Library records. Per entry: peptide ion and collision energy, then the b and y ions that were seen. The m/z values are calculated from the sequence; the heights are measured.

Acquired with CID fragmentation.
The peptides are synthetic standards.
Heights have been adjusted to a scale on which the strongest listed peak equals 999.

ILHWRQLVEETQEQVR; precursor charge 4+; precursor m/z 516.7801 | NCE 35
175.1190 = 127 "y1" / 227.1754 = 43 "b2" / 236.1431 = 6 "b5+++" /
266.1479 = 36 "y4++" / 274.1874 = 160 "y2" / 278.8293 = 7 "b6+++" /
316.5240 = 22 "b7+++" / 330.1772 = 175 "y5++" / 349.5468 = 21 "b8+++" /
353.7110 = 46 "b5++" / 364.2343 = 57 "b3" / 380.7010 = 168 "y6++" /
392.5610 = 29 "b9+++" / 402.2459 = 438 "y3" / 435.5752 = 99 "b10+++" /
445.2223 = 48 "y7++" / 469.2578 = 549 "b11+++" / 474.2823 = 75 "b7++" /
511.9439 = 15 "b12+++" / 523.8165 = 72 "b8++" / 531.2885 = 999 "y4" /
550.3137 = 54 "b4" / 559.2778 = 68 "y9++" / 567.6287 = 28 "y13+++" /
588.3378 = 194 "b9++" / 597.6443 = 218 "b14+++" / 613.3150 = 74 "y14+++" /
615.8199 = 30 "y10++" / 630.6671 = 36 "b15+++" / 652.8591 = 517 "b10++" /
659.3471 = 235 "y5" / 703.3830 = 768 "b11++" / 706.4147 = 12 "b5" /
760.3948 = 19 "y6" / 767.4122 = 305 "b12++" / 831.9335 = 65 "b13++" /
834.4733 = 4 "b6" / 850.9394 = 3 "y13++" / 889.4374 = 11 "y7" /
895.9628 = 56 "b14++" / 919.4688 = 14 "y14++" / 945.4971 = 6 "b15++" /
947.5574 = 7 "b7" / 1046.6259 = 12 "b8" / 1175.6683 = 1 "b9"

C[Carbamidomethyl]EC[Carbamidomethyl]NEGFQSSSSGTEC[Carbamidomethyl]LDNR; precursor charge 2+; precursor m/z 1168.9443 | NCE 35
404.1888 = 106 "y3" / 450.1112 = 85 "b3" / 517.2729 = 111 "y4" /
564.1541 = 69 "b4" / 656.7753 = 7 "y12++" / 677.3035 = 517 "y5" /
693.1967 = 155 "b5" / 750.2181 = 69 "b6" / 794.3388 = 26 "y14++" /
806.3461 = 295 "y6" / 887.3708 = 45 "y16++" / 897.2866 = 98 "b7" /
907.3938 = 162 "y7" / 944.3923 = 31 "y17++" / 964.4153 = 585 "y8" /
1024.4076 = 271 "y18++" / 1025.3451 = 270 "b8" / 1051.4473 = 504 "y9" /
1112.3772 = 159 "b9" / 1138.4794 = 536 "y10" / 1199.4092 = 48 "b10" /
1225.5114 = 453 "y11" / 1286.4413 = 55 "b11" / 1312.5433 = 999 "y12" /
1373.4733 = 68 "b12" / 1430.4948 = 6 "b13" / 1440.6019 = 504 "y13" /
1531.5424 = 21 "b14" / 1587.6704 = 144 "y14" / 1644.6919 = 413 "y15" /
1660.5850 = 125 "b15" / 1773.7344 = 93 "y16" / 1820.6156 = 65 "b16" /
1887.7773 = 61 "y17" / 1933.6997 = 72 "b17"

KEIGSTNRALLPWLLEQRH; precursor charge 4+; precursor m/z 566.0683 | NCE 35
186.1181 = 2 "b3++" / 220.6219 = 23 "y3++" / 228.1259 = 4 "y5+++" /
258.1448 = 15 "b2" / 265.8206 = 1 "y6+++" / 285.1432 = 65 "y4++" /
296.1629 = 2 "b8+++" / 308.6687 = 3 "b6++" / 312.1779 = 40 "y2" /
327.8470 = 2 "y7+++" / 341.6852 = 206 "y5++" / 360.1979 = 3 "y8+++" /
371.2289 = 19 "b3" / 395.2313 = 2 "b11+++" / 398.2272 = 128 "y6++" /
427.5822 = 9 "b12+++" / 428.2504 = 9 "b4" / 435.5873 = 7 "y10+++" /
440.2365 = 288 "y3" / 443.7407 = 15 "b8++" / 459.2664 = 3 "y11+++" /
479.2592 = 17 "b9++" / 489.6087 = 30 "b13+++" / 491.2669 = 11 "y7++" /
511.3000 = 12 "y12+++" / 515.2824 = 6 "b5" / 527.3033 = 94 "b14+++" /
535.8013 = 93 "b10++" / 539.7933 = 114 "y8++" / 549.3143 = 38 "y13+++" /
569.2791 = 44 "y4" / 592.3433 = 237 "b11++" / 596.3353 = 26 "y9++" /
612.0076 = 18 "y15+++" / 616.3301 = 3 "b6" / 631.0148 = 188 "y16+++" /
640.8697 = 170 "b12++" / 650.6984 = 4 "b17+++" / 652.8773 = 9 "y10++" /
668.7094 = 430 "y17+++" / 682.3631 = 628 "y5" / 688.3959 = 19 "y11++" /
702.7321 = 405 "b18+++" / 711.7236 = 999 "y18+++" / 730.3730 = 5 "b7" /
733.9094 = 899 "b13++" / 766.4464 = 7 "y12++" / 790.4514 = 701 "b14++" /
795.4471 = 149 "y6" / 823.4679 = 7 "y13++" / 846.9934 = 101 "b15++" /
873.9918 = 5 "y14++" / 886.4741 = 3 "b8" / 911.5147 = 55 "b16++" /
917.5078 = 7 "y15++" / 946.0185 = 59 "y16++" / 957.5112 = 3 "b9" /
975.5440 = 11 "b17++" / 981.5265 = 28 "y7" / 1002.5605 = 7 "y17++" /
1053.5946 = 9 "b18++" / 1070.5953 = 5 "b10" / 1078.5792 = 44 "y8" /
1183.6793 = 17 "b11" / 1191.6633 = 3 "y9" / 1304.7473 = 1 "y10"

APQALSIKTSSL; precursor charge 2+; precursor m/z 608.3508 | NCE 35
219.1339 = 77 "y2" / 297.1557 = 141 "b3" / 306.1660 = 7 "y3" /
368.1928 = 215 "b4" / 368.2160 = 215 "y7++" / 405.2476 = 24 "b8++" /
407.2137 = 36 "y4" / 460.2766 = 20 "y9++" / 481.2769 = 429 "b5" /
499.2875 = 126 "b10++" / 524.3058 = 152 "y10++" / 535.3086 = 999 "y5" /
542.8035 = 887 "b11++" / 568.3090 = 430 "b6" / 572.8323 = 261 "y11++" /
648.3926 = 542 "y6" / 681.3930 = 341 "b7" / 735.4247 = 947 "y7" /
809.4880 = 103 "b8" / 848.5088 = 233 "y8" / 910.5356 = 63 "b9" /
919.5459 = 215 "y9" / 997.5677 = 115 "b10" / 1047.6045 = 75 "y10" /
1084.5997 = 40 "b11"

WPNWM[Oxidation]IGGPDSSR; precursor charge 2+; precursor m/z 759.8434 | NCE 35
262.1510 = 32 "y2" / 284.1393 = 75 "b2" / 309.6457 = 9 "y6++" /
338.1565 = 24 "y7++" / 349.1830 = 127 "y3" / 398.1823 = 72 "b3" /
464.2100 = 31 "y4" / 468.2162 = 99 "y9++" / 561.2559 = 168 "y10++" /
561.2627 = 168 "y5" / 584.2616 = 136 "b4" / 618.2773 = 269 "y11++" /
618.2842 = 269 "y6" / 666.8037 = 646 "y12++" / 675.3057 = 584 "y7" /
731.2970 = 999 "b5" / 788.3897 = 347 "y8" / 844.3810 = 150 "b6" /
901.4025 = 56 "b7" / 935.4251 = 228 "y9" / 1055.4768 = 42 "b9" /
1121.5044 = 146 "y10" / 1170.5037 = 149 "b10" / 1235.5474 = 114 "y11" /
1257.5358 = 18 "b11" / 1332.6001 = 58 "y12"

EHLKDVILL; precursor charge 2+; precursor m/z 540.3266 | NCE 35
245.1860 = 260 "y2" / 267.1088 = 49 "b2" / 358.2700 = 20 "y3" /
380.1928 = 61 "b3" / 407.2758 = 5 "y7++" / 418.2372 = 115 "b7++" /
457.3384 = 15 "y4" / 474.7793 = 999 "b8++" / 475.8053 = 58 "y8++" /
508.2878 = 43 "b4" / 572.3654 = 5 "y5" / 623.3148 = 17 "b5" /
700.4603 = 83 "y6" / 722.3832 = 42 "b6" / 813.5444 = 120 "y7" /
835.4672 = 362 "b7" / 948.5513 = 87 "b8" / 950.6033 = 1 "y8"

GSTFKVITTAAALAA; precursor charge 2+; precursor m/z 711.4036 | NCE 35
246.1084 = 6 "b3" / 274.1761 = 5 "y3" / 345.2133 = 19 "y4" /
367.2158 = 11 "b7++" / 393.1768 = 6 "b4" / 416.2504 = 10 "y5" /
468.2635 = 15 "b9++" / 487.2875 = 19 "y6" / 515.3188 = 9 "y11++" /
521.2719 = 32 "b5" / 539.3006 = 67 "b11++" / 574.8192 = 204 "b12++" /
588.3351 = 35 "y7" / 620.3402 = 19 "b6" / 631.3611 = 983 "b13++" /
639.3768 = 32 "y13++" / 666.8797 = 999 "b14++" / 733.4243 = 51 "b7" /
802.4669 = 19 "y9" / 834.4720 = 38 "b8" / 901.5353 = 8 "y10" /
935.5197 = 22 "b9" / 1006.5568 = 27 "b10" / 1029.6302 = 3 "y11" /
1077.5939 = 81 "b11" / 1148.6310 = 46 "b12" / 1176.6987 = 6 "y12" /
1261.7151 = 14 "b13" / 1332.7522 = 1 "b14"